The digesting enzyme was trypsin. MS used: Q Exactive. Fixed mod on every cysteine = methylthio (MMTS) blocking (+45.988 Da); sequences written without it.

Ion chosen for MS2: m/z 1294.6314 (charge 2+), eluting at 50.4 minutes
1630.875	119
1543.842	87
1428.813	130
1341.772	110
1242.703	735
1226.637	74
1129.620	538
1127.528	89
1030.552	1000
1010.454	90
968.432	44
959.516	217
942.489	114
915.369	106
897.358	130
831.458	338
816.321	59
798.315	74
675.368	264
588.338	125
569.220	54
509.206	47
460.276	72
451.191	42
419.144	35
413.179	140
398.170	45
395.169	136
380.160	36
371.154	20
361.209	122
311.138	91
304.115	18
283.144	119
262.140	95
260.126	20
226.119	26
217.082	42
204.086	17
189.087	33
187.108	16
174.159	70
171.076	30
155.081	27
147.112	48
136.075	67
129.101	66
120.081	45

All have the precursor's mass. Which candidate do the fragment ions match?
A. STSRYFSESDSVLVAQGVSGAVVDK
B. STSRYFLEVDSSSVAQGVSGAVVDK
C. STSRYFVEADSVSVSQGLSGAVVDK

Answer A: STSRYFSESDSVLVAQGVSGAVVDK.

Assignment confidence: 0.90
Annotated peaks: {"1030.552": "y11", "1242.703": "y13", "1129.620": "y12", "831.458": "y9", "675.368": "y7", "959.516": "y10", "1428.813": "y15", "588.338": "y6", "361.209": "y3", "283.144": "int. YF-28", "1630.875": "y17", "942.489": "y10-17", "1341.772": "y14", "262.140": "y2", "311.138": "int. YF", "1543.842": "y16", "460.276": "y4", "136.075": "imm(Y)", "129.101": "y1-18", "147.112": "y1", "120.081": "imm(F)", "398.170": "int. YFS", "217.082": "int. SE", "380.160": "int. YFS-18", "419.144": "int. SESD", "189.087": "b2", "171.076": "b2-18", "304.115": "int. SES", "187.108": "int. SV"}